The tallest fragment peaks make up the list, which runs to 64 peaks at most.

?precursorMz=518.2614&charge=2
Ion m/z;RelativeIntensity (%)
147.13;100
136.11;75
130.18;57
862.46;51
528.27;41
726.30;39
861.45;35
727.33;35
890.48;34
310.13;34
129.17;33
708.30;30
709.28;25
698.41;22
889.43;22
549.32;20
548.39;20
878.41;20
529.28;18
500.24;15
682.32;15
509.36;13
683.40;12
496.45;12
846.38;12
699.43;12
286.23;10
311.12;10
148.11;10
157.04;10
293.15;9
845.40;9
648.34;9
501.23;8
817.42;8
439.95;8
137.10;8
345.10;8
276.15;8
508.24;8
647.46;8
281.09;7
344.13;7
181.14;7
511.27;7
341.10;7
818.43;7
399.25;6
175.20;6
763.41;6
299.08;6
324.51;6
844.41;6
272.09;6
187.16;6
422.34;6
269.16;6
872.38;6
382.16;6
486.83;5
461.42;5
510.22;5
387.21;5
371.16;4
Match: ERLEPTYQ - 85%; alternatively RELEPTYQ - 10%
The order of two neighbouring residues is in doubt.
Elemental formula: C45H70N12O16
Theoretical neutral mass: 1034.5033 Da
Error: +4.8 ppm
Backbone bonds with an ion: 5 of 7
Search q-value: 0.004
Order not fixed by the main ion series: E1-R2, P5-T6
Peak labels (first sequence):
136.11	imm(Y)
147.13	y1+
269.16	b2-NH3+
286.23	b2+
293.15	y2-NH3+
310.13	y2+
371.16	a3+
382.16	b3-NH3+
399.25	b3+
500.24	a4+
508.24	y4+
509.36	parent-H2O++
511.27	b4-NH3+
528.27	b4+
529.28	b4+ M+1
698.41	a6+
708.30	b6-H2O+
726.30	b6+
872.38	b7-NH3+
889.43	b7+

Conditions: Sample: Sus scrofa domesticus. Conditions of this sample: strain: Duroc; material: seminal plasma extracellular vesicles; method: nano-LC C18, Orbitrap Fusion Lumos, positive mode, data-dependent acquisition. Proteins were cut into peptides with trypsin. Precursors were fragmented using HCD. Fragment masses are of low resolution, good to about 0.5 m/z.